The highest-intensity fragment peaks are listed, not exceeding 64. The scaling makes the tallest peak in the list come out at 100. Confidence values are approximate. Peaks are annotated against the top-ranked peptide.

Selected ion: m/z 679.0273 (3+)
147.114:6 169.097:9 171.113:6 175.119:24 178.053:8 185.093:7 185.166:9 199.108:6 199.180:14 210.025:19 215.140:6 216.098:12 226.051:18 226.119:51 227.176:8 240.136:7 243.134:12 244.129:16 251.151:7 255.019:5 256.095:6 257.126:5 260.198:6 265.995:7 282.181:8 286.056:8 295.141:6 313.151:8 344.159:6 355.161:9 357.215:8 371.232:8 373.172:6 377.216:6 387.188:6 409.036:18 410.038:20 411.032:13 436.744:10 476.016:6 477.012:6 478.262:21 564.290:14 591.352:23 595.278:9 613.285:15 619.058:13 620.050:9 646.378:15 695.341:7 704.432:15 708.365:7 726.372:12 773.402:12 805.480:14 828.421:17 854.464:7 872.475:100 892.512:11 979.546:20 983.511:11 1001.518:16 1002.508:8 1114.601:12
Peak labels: {"y1+ +R": 175.12, "y3+ +TT": 377.22, "y4+ +T": 478.26, "y5+ +L": 591.35, "y6+ +L": 704.43, "y7+ +T": 805.48, "y8+ +S": 892.51, "y9+ +S": 979.55, "b2-H2O+": 169.10}
ID: VSQQSITPSQSSTLLTTTR
Estimated probability: 90%
Precursor error: +0.4 ppm; Share of listed intensity explained: 18%; Backbone bonds with an ion: 8 of 18; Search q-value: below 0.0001; Source protein: High-temperature-induced dauer-formation protein (BN1205_061890, B9Q786); Taxon: Toxoplasma gondii; Measured neutral mass: 2034.060 Da; Order not shown by the fragments: V1-Q10

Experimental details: The sample derives from Toxoplasma gondii RH. The sample: strain: RH; material: tachyzoites (purified from human foreskin fibroblasts); treatment: biotin 160 µM; time: 18 h; medium: D10 medium on human foreskin fibroblasts; extract: streptavidin pull-down of biotinylated proteins, on-bead trypsin digest. Protease used: trypsin. MS used: Q Exactive.